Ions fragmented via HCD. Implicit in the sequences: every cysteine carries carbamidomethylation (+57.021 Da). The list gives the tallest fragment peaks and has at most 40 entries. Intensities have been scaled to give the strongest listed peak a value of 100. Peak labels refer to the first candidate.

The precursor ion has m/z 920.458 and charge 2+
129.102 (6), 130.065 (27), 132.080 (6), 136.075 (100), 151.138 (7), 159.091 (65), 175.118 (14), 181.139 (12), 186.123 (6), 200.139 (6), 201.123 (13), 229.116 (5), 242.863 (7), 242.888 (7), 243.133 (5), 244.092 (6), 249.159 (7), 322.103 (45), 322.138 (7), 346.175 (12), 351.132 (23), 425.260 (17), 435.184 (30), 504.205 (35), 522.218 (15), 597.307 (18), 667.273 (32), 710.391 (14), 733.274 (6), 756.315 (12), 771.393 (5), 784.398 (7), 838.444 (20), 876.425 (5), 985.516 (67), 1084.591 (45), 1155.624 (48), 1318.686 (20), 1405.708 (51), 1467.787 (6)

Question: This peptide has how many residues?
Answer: 15 residues.

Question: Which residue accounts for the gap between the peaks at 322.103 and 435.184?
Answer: The gap comes to 113.081. The residue that fits is leucine or isoleucine (L/I), residue mass 113.084.

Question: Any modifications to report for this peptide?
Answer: Yes, specifically carbamylation on the N-terminus.

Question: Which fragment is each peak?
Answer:
mz,ion
175.118,y1 +R
425.260,y3 +LH
597.307,y5 +GD
710.391,y6 +L
838.444,y7 +Q
985.516,y8 +F
1084.591,y9 +V
1155.624,y10 +A
1318.686,y11 +Y
1405.708,y12 +S
322.103,b2 +(carb)-DY
435.184,b3 +L
522.218,b4 +S
756.315,b6 +YA
504.205,b4-H2O
667.273,b5-H2O
201.123,internal LS
229.116,internal DL
322.138,internal SYA
136.075,imm Y

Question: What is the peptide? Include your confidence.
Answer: (carb)-DYLSYAVFQLGDLHR
Probability correct: 99%

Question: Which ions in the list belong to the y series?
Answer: y1, y3, y5, y6, y7, y8, y9, y10, y11 and y12.

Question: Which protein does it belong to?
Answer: Prolyl 4-hydroxylase subunit alpha-2 (P4HA2, O15460), residues 211 to 225.